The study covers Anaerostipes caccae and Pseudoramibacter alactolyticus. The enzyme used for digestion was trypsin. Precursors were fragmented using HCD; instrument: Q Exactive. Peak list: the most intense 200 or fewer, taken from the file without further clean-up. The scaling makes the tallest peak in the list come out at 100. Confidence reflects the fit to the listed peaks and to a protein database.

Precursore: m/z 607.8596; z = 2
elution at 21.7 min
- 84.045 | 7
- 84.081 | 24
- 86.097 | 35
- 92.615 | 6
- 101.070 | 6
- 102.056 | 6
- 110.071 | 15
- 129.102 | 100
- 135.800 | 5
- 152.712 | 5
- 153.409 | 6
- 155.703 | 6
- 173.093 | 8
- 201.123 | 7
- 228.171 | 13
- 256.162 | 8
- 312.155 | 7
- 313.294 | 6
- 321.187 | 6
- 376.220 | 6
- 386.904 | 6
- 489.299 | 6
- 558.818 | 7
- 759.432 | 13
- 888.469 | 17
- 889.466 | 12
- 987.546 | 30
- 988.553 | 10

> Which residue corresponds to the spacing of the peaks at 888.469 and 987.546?
The residue mass of valine (V) is 99.068, which matches the gap of 99.077.

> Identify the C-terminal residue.
K (lysine).

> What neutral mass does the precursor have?
In daltons, 1213.705, from (m/z − 1.00728) × 2.

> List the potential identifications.
VKVEGVNIQTK (secure, 99%)

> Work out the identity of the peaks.
- 376.220: y(3)
- 489.299: y(4)
- 759.432: y(7)
- 888.469: y(8)
- 987.546: y(9)
- 228.171: b(2)
- 129.102: y(1)-H2O
- 84.045: immonium E-H2O
- 84.081: immonium K-NH3
- 86.097: immonium L/I
- 101.070: immonium Q
- 102.056: immonium E
- 889.466: y(8) isotope
- 988.553: y(9) isotope

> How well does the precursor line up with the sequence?
Referenced to the computed m/z of 607.8588, the error is +1.3 ppm.

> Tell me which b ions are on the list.
b2.

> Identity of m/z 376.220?
Ion y(3) is the peak at m/z 376.220: the last 3 residues (QTK), charge 1+.

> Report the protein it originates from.
Large ribosomal subunit protein uL24 (rplX, E6MHL5, Pseudoramibacter alactolyticus), residues 37 to 47.